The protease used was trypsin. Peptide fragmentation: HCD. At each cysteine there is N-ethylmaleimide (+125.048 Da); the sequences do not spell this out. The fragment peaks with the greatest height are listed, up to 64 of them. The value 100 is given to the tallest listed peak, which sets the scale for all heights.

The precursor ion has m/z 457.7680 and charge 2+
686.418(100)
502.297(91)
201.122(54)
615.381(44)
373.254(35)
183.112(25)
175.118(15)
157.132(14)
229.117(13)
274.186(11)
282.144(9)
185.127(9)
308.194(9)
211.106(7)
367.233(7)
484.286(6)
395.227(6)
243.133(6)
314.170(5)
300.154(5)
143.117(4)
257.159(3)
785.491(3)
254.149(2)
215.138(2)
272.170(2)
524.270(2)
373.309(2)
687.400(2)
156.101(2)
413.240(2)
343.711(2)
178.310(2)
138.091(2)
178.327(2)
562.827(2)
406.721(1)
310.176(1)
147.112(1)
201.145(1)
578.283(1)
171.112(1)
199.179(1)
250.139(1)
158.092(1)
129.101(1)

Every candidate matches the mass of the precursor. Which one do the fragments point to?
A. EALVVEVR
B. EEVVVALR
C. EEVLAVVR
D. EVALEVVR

Candidate D. Matched fragment ions of the b and y series: 6 for A, 2 for B, 4 for C and 12 for D.

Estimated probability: 99%
Fragment assignments:
* 143.117 = internal-VA-CO
* 157.132 = internal-AL-CO
* 158.092 = y1-NH3
* 171.112 = internal-VA
* 175.118 = y1
* 185.127 = internal-AL
* 201.122 = a2
* 211.106 = b2-H2O
* 215.138 = internal-LE-CO
* 229.117 = b2
* 243.133 = internal-LE
* 257.159 = y2-NH3
* 274.186 = y2
* 282.144 = b3-H2O
* 300.154 = b3
* 308.194 = y5²⁺
* 314.170 = internal-ALE
* 343.711 = y6²⁺
* 373.254 = y3
* 395.227 = b4-H2O
* 413.240 = b4
* 484.286 = y4-H2O
* 502.297 = y4
* 524.270 = b5-H2O
* 615.381 = y5
* 686.418 = y6
* 785.491 = y7